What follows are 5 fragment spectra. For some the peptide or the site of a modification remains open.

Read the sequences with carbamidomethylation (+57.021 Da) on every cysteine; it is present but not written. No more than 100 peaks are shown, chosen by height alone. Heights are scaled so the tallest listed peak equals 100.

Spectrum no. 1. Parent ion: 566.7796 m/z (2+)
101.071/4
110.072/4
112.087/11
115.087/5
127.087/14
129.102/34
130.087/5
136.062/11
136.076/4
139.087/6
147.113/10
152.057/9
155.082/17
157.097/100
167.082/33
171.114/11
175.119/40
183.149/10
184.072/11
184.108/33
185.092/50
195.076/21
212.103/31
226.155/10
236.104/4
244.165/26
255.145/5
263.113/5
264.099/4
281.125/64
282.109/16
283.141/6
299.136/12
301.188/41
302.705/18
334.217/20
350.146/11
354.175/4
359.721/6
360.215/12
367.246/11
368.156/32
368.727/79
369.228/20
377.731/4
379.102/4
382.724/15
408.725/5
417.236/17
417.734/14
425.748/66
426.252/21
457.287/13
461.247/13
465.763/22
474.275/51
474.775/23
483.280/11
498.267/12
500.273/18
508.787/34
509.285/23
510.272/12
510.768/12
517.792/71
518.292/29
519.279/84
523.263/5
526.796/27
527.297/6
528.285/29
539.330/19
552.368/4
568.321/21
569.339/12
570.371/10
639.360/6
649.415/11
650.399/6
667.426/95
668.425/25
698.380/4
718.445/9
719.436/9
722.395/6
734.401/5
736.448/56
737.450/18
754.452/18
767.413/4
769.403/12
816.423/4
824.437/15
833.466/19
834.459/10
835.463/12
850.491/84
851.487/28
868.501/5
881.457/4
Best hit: SPNS[+79.9663]PLRGPK (99%)
Modifications: phosphorylation on S4 | Calculated mass: 1131.5438 Da | Order not fixed by the main ion series: none
Labelled peaks: 112.09 -> R-NH3 immonium, 127.09 -> internal GP-CO, 129.10 -> y1-H2O, 130.09 -> y1-NH3, 147.11 -> y1, 155.08 -> internal GP, 157.10 -> a2, 167.08 -> b2-H2O, 184.11 -> internal PN-CO, 185.09 -> b2, 212.10 -> internal PN, 226.16 -> y2-H2O, 244.17 -> y2, 281.13 -> b3-H2O, 282.11 -> b3-NH3, 299.14 -> b3, 301.19 -> y3, 334.22 -> y6^2, 367.25 -> internal PLR, 368.16 -> b4-H3PO4, 368.73 -> y7-H3PO4^2, 369.23 -> y7-H3PO4^2 isotope, 379.10 -> internal PNS[+79.9663], 425.75 -> y8-H3PO4^2, 426.25 -> y8-H3PO4^2 isotope, 457.29 -> y4, 474.28 -> y9-H3PO4^2, 474.78 -> y9-H3PO4^2 isotope, 517.79 -> p-H3PO4^2, 518.29 -> p-H3PO4^2 isotope, 523.26 -> y9^2, 570.37 -> y5, 650.40 -> y6-NH3, 667.43 -> y6, 668.43 -> y6 isotope, 734.40 -> b7-H3PO4, 736.45 -> y7-H3PO4, 737.45 -> y7-H3PO4 isotope, 816.42 -> y7-H2O, 850.49 -> y8-H3PO4, 851.49 -> y8-H3PO4 isotope

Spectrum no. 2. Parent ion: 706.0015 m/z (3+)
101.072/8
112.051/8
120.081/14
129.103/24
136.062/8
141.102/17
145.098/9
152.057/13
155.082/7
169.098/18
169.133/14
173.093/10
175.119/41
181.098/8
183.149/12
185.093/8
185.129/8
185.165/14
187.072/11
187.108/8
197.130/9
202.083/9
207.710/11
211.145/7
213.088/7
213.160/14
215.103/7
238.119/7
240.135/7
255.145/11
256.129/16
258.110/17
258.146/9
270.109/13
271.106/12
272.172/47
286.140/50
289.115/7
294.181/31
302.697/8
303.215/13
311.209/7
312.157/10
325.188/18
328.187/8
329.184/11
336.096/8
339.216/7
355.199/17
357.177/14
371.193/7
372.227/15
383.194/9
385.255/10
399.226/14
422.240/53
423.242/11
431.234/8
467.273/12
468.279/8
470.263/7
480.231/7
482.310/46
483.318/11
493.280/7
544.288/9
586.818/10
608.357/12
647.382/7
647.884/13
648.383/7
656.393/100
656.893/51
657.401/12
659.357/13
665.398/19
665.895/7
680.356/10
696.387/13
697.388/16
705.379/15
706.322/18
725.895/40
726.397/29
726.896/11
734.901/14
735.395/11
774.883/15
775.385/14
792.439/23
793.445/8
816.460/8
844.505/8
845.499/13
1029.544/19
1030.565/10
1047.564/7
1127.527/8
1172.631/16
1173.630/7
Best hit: ADVLAPPVQPAS[+79.9663]PSGS[+79.9663]PLPR (90%); ADVLAPPVQPAS[+79.9663]PS[+79.9663]GSPLPR (10%)
The fragments leave the site open.
Modifications: phosphorylation on S12 and phosphorylation on S16 | Calculated mass: 2114.9803 Da | Order not fixed by the main ion series: A1-D2, P6-S16
Labelled peaks (best match): 101.07 -> Q immonium, 175.12 -> y1, 187.07 -> b2, 255.15 -> y2-NH3, 258.15 -> a3, 272.17 -> y2, 286.14 -> b3, 294.18 -> internal PPV, 325.19 -> internal PVQ, 328.19 -> internal DVL, 336.10 -> internal PAS[+79.9663], 385.26 -> y3, 399.23 -> b4, 422.24 -> internal PPVQ, 423.24 -> internal PPVQ isotope, 470.26 -> b5, 482.31 -> y4, 483.32 -> y4 isotope, 493.28 -> internal PVQPA, 608.36 -> y6-H3PO4, 774.88 -> y15-H3PO4^2, 775.39 -> y15-H3PO4^2 isotope, 792.44 -> y8-H3PO4, 793.45 -> y8-H3PO4 isotope, 1127.53 -> y11-H3PO4

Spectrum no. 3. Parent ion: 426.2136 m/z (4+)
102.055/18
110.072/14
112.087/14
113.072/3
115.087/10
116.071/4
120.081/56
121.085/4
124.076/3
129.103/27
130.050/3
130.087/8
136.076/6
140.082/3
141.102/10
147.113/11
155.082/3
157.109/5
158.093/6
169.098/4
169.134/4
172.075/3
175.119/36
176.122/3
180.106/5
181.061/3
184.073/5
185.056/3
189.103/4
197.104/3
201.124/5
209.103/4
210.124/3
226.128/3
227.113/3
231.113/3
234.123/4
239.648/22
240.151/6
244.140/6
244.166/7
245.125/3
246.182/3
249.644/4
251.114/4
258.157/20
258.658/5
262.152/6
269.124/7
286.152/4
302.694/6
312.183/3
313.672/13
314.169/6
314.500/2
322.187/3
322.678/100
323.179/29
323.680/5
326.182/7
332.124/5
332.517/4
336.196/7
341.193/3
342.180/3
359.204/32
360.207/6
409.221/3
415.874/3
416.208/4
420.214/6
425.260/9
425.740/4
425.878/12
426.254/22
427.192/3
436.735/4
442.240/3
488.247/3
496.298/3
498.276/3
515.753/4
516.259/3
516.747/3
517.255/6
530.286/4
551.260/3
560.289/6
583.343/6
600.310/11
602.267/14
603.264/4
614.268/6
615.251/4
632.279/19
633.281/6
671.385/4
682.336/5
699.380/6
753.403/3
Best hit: EAAAKPLHS[+79.9663]PSLSASR (45%); EAAAKPLHSPS[+79.9663]LSASR (35%); EAAAKPLHSPSLS[+79.9663]ASR (5%)
The fragments leave the site open.
Labelled peaks (best match): 102.06 -> a1, 110.07 -> H immonium, 112.09 -> R-NH3 immonium, 157.11 -> y1-H2O, 158.09 -> y1-NH3, 175.12 -> y1, 176.12 -> y1 isotope, 244.14 -> y2-H2O, 245.13 -> y2-NH3, 262.15 -> y2, 359.20 -> y7^2, 420.21 -> y4, 699.38 -> y7-H2O

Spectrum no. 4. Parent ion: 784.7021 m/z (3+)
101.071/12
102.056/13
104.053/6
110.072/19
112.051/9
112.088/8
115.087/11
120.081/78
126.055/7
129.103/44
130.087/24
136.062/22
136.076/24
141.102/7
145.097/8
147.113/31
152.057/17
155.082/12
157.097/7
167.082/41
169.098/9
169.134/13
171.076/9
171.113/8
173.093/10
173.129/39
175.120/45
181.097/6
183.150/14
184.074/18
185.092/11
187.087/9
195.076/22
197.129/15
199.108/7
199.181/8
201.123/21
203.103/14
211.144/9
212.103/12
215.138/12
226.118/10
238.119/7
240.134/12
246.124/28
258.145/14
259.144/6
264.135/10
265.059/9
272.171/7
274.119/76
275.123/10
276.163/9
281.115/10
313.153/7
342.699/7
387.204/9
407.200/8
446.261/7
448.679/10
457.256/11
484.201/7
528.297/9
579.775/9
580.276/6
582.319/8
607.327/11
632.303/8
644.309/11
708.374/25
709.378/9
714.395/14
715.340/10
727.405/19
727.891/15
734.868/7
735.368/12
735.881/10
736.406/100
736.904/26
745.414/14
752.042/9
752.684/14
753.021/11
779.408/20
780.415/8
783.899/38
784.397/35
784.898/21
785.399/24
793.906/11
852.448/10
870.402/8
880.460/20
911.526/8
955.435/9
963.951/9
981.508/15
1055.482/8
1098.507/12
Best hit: SWIPS[+79.9663]PPPDAATATTATSIMTR (65%); SWIPSPPPDAAT[+79.9663]ATTATSIMTR (30%)
The fragments leave the site open.
Labelled peaks (best match): 104.05 -> M immonium, 112.09 -> R-NH3 immonium, 175.12 -> y1, 246.12 -> a2, 259.14 -> y2-NH3, 274.12 -> b2, 275.12 -> b2 isotope, 276.16 -> y2, 387.20 -> b3, 407.20 -> y3, 607.33 -> y5, 708.37 -> y6, 709.38 -> y6 isotope, 752.04 -> p-H3PO4^3, 779.41 -> y7, 780.42 -> y7 isotope, 793.91 -> y16-H2O^2, 880.46 -> y8, 981.51 -> y9

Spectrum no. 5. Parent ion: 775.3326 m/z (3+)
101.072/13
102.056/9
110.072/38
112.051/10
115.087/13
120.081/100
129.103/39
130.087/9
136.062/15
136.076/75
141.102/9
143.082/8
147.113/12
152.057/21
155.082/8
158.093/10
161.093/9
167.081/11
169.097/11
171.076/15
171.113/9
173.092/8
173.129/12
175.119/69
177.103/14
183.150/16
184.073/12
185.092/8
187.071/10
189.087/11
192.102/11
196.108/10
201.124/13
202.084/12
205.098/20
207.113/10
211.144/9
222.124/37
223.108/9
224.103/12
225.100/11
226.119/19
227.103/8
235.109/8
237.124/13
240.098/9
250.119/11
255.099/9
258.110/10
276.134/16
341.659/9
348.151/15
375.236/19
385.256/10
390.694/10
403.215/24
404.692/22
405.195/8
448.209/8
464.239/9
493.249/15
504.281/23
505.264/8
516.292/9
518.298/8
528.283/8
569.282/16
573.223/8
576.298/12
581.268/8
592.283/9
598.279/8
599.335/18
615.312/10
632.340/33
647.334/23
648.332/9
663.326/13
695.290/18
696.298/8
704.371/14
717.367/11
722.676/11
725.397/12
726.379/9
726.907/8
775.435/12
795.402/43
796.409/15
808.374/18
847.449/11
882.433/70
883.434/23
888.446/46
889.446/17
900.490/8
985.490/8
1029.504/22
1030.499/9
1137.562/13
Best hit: YTHS[+79.9663]HSISTSNFSYQETVR (50%); YT[+79.9663]HSHSISTSNFSYQETVR (20%); YTHSHS[+79.9663]ISTSNFSYQETVR (20%)
The fragments leave the site open.
Labelled peaks (best match): 101.07 -> Q immonium, 102.06 -> E immonium, 110.07 -> H immonium, 120.08 -> F immonium, 136.08 -> Y immonium, 158.09 -> y1-NH3, 175.12 -> y1, 237.12 -> a2, 348.15 -> b6-H3PO4^2, 375.24 -> y3, 404.69 -> b7-H3PO4^2, 405.20 -> b7-H3PO4^2 isotope, 448.21 -> b8-H3PO4^2, 504.28 -> y4, 615.31 -> y5-NH3, 632.34 -> y5, 695.29 -> b6-H3PO4, 696.30 -> b6-H3PO4 isotope, 795.40 -> y6, 796.41 -> y6 isotope, 808.37 -> b7-H3PO4, 882.43 -> y7, 883.43 -> y7 isotope, 1029.50 -> y8, 1030.50 -> y8 isotope

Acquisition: The specimen is from Neurospora crassa. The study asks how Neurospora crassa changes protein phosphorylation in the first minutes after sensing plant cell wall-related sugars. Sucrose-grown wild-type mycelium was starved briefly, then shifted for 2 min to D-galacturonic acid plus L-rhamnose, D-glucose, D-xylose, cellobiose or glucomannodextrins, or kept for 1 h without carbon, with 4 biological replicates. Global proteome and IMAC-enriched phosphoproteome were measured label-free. Protein digestion was performed with trypsin. Measurements were performed with Q Exactive as the instrument.